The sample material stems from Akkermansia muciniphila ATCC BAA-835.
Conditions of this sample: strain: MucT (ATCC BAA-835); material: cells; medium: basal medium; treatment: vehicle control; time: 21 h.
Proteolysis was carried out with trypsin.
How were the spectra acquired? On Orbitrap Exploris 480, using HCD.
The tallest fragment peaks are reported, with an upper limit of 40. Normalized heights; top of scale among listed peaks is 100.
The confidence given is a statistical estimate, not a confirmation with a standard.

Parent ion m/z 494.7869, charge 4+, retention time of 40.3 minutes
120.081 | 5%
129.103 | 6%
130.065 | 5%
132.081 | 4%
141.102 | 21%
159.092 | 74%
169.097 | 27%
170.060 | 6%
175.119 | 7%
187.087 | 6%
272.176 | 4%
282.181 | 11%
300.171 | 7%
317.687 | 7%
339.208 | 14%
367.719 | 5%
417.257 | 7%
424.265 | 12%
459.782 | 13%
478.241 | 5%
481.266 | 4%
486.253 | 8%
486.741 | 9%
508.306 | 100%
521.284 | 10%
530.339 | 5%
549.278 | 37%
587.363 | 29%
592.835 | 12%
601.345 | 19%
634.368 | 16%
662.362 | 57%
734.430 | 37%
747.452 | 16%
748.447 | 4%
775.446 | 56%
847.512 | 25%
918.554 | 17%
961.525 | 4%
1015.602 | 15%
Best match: SRYAAILWPALFGINKR [99%]
Calculated mass: 1975.1156 Da
Mass error: +1.5 ppm
Share of listed intensity explained: 93%
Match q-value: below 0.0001
Protein match: 4-alpha-glucanotransferase (Amuc_1621, B2ULZ7)
Species: Akkermansia muciniphila
Measured neutral mass: 1975.118 Da
Order not shown by the fragments: S1-A4, N15-K16
Fragment matches:
175.12,y1
417.26,y3
530.34,y4
587.36,y5
734.43,y6
367.72,y6^2+
847.51,y7
424.27,y7^2+
918.55,y8
459.78,y8^2+
1015.60,y9
508.31,y9^2+
339.21,y9^3+
601.35,y10^2+
478.24,b4
549.28,b5
662.36,b6
775.45,b7
961.53,b8
481.27,b8^2+
592.84,y10-NH3^2+
521.28,b9-NH3^2+
634.37,a6
747.45,a7
141.10,int PA-CO
169.10,int PA
272.18,int LW-CO
282.18,int PAL
300.17,int LW
120.08,imm(F)
159.09,imm(W)